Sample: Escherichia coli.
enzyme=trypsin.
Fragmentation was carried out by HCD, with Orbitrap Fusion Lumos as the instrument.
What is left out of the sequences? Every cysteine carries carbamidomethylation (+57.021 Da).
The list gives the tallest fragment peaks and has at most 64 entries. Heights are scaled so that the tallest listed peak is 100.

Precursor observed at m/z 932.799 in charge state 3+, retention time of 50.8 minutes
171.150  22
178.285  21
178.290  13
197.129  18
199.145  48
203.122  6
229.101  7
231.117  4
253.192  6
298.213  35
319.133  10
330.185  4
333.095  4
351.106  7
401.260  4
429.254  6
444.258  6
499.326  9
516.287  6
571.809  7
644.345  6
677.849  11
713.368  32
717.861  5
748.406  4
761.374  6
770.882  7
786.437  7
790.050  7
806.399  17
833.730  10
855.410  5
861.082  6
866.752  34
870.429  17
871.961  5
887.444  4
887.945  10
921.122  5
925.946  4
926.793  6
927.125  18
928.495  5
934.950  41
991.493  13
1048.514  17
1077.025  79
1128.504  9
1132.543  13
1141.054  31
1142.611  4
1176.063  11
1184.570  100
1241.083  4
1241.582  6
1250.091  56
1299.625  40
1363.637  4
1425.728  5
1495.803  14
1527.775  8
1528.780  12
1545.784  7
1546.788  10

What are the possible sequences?
VVVMSQGNIEQADAPDQVWREPATR (0.99)

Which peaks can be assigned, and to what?
171.150 a(2) | 199.145 b(2) | 203.122 int. VM-CO | 231.117 int. VM | 298.213 b(3) | 330.185 int. VVM | 401.260 a(4) | 429.254 b(4) | 444.258 y(4) | 516.287 b(5) | 571.809 y(9)^2+ | 644.345 b(6) | 677.849 y(11)^2+ | 713.368 y(12)^2+ | 770.882 y(13)^2+ | 806.399 y(14)^2+ | 833.730 y(22)^3+ | 866.752 y(23)^3+ | 870.429 y(15)^2+ | 925.946 y(16)-H2O^2+ | 926.793 p-H2O^3+ | 927.125 p-NH3^3+ | 928.495 b(9) | 934.950 y(16)^2+ | 991.493 y(17)^2+ | 1048.514 y(18)^2+ | 1077.025 y(19)^2+ | 1132.543 y(20)-NH3^2+ | 1141.054 y(20)^2+ | 1142.611 y(9) | 1176.063 y(21)-NH3^2+ | 1184.570 y(21)^2+ | 1241.083 y(22)-H2O^2+ | 1241.582 y(22)-NH3^2+ | 1250.091 y(22)^2+ | 1299.625 y(23)^2+ | 1425.728 y(12)